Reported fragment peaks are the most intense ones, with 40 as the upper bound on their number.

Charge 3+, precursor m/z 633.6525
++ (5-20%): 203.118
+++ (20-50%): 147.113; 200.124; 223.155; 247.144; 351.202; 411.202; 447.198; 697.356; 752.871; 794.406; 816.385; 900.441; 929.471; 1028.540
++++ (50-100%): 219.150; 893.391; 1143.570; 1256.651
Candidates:
1. VFMQHIDVLENSLGFK with a sodium ion in place of a proton (+21.982 Da) (unlocalised) (90%)
Identified fragments:
y(1): 147.113
y(3): 351.202
y(7): 816.385
y(8): 929.471
y(9): 1028.540
y(10): 1143.570
y(11): 1256.651
y(12)++: 697.356
y(15)++: 900.441
b(2): 247.144
y(13)-NH3++: 752.871
a(2): 219.150

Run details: The biological source of the sample is Rattus norvegicus. Sample details: method: nanoLC-MS/MS, data-dependent acquisition, label-free. Protein cleavage by trypsin.